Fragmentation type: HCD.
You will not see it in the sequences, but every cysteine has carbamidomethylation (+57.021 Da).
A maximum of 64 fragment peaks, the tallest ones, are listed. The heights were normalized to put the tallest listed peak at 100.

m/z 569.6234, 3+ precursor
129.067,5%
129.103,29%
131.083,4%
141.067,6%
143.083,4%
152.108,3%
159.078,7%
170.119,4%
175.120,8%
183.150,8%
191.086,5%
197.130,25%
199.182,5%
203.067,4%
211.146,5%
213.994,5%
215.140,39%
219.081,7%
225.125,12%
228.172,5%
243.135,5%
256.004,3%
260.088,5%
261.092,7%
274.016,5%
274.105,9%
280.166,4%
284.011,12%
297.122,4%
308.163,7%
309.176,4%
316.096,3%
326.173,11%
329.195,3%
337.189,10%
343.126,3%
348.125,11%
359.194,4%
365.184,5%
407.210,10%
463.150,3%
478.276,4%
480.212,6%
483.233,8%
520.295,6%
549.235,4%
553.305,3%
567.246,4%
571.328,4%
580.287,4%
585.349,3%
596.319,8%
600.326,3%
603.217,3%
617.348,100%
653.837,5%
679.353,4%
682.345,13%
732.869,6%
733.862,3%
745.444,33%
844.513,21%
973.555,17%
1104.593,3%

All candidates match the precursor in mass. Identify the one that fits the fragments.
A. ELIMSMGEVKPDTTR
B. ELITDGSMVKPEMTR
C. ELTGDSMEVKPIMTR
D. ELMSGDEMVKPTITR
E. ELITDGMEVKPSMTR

Answer: C
Ion matches (b and y): 4 for A, 4 for B, 14 for C, 3 for D and 4 for E.

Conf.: 0.99
Assigned peaks:
131.08,internal TG-CO
141.07,internal TG-H2O
159.08,internal TG
175.12,y1
183.15,internal PI-CO
191.09,internal SM-CO
203.07,internal DS
211.15,internal PI
215.14,a2
219.08,internal SM
225.13,b2-H2O
228.17,internal VK
243.14,b2
260.09,internal GDS
261.09,internal ME
274.11,internal TGD
309.18,y5++
326.17,b3-H2O
348.13,internal SME
407.21,y3
463.15,internal DSME
478.28,y8-H2O++
520.30,y4
596.32,y10++
600.33,y5-NH3
617.35,y5
653.84,y11++
682.35,y12++
732.87,y13++
745.44,y6
844.51,y7
973.56,y8
1104.59,y9